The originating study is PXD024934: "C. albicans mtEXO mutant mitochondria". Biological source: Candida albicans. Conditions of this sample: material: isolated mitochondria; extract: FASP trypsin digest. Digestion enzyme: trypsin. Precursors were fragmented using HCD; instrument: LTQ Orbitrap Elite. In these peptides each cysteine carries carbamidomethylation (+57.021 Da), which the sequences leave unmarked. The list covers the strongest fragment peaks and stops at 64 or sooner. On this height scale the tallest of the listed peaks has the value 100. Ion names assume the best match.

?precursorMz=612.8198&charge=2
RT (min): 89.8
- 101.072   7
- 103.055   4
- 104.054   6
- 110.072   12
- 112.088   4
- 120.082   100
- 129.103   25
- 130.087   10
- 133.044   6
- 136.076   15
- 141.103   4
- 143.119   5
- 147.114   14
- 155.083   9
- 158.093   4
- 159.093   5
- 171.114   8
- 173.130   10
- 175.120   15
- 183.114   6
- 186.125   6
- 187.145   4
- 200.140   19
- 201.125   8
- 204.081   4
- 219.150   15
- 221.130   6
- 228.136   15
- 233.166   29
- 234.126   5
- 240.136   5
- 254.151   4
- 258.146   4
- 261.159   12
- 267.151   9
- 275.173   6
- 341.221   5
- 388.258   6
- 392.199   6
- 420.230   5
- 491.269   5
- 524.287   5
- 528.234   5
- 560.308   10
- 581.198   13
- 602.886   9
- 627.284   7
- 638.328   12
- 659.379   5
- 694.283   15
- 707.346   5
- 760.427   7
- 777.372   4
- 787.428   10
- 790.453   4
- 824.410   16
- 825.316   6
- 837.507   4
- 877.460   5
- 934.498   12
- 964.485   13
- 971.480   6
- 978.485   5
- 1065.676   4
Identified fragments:
104.054 M immonium
120.082 F immonium
129.103 y1-18
130.087 y1-17
147.114 y1
233.166 a2
240.136 int LSG-18
258.146 int LSG
261.159 b2
392.199 y3
491.269 y4
707.346 y6
877.460 y8
964.485 b9
Proposed peptides: {"FLSGISEVMNK": "almost certain, 99%"}
Modified residues: none | Molecular formula: C54H89N13O17S | Precursor mass error: +2.5 ppm | Matched intensity: 38% | Cleavages seen: 7 of 10 | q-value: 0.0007 | From protein: DUF1682 family protein (CAALFM_C207010WA, A0A1D8PHU4) | Protein's organism: Candida albicans | Precursor neutral mass: 1223.625 Da